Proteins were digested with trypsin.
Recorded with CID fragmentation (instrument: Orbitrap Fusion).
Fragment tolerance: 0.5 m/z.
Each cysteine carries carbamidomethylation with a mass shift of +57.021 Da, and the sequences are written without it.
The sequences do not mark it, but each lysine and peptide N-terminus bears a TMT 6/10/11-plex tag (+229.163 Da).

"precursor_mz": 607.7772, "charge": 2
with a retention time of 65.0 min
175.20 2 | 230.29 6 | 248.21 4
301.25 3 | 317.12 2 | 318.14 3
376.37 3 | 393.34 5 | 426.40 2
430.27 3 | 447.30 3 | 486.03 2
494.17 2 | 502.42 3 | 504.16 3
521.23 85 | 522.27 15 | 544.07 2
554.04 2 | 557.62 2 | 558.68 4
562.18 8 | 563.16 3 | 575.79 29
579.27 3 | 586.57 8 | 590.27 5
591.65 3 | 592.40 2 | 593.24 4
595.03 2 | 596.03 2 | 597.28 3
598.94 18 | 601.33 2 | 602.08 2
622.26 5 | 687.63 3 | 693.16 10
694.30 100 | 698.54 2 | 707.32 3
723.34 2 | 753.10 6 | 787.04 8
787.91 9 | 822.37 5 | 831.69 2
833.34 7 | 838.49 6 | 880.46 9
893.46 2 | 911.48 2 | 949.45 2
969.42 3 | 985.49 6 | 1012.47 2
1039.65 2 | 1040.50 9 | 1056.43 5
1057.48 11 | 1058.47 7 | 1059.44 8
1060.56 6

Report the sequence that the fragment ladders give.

The precursor's neutral mass is 1213.540 Da, given m/z 607.7772 and charge 2+.

y ladder, starting at 19.018 for water plus a proton, read from the C-terminus:
y1 175.20: +156.18 = R
y3 521.23: +346.03 = a gap that may be C(+57.02) + W (this step gives no order)
y5 693.16: +171.93 = a gap that may be A + T, or D + G (this step gives no order)
y6 822.37: +129.21 = E
Between the last y ion and the whole peptide (MH+): 392.18 = Y with the terminal +229.16

Here is the b series, read from the N-terminus and starting from a proton (1.007):
b1 393.34: +392.33 = Y with the terminal +229.16
b2 522.27: +128.93 = E
b3 579.27: +57.00 = G
b4 694.30: +115.03 = D
b5 880.46: +186.16 = W
b6 1040.50: +160.04 = C(+57.02)
(MH+ - H2O) less the final b ion: 156.04 = R

The peptide YEGDWCR is the match, with a theoretical mass of 1213.539 Da.

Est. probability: 0.99
Ion assignments:
175.20 y1
521.23 y3
693.16 y5
822.37 y6
393.34 b1
522.27 b2
579.27 b3
694.30 b4
880.46 b5
1040.50 b6
317.12 y2-H2O
318.14 y2-NH3
1012.47 a6
598.94 p-H2O++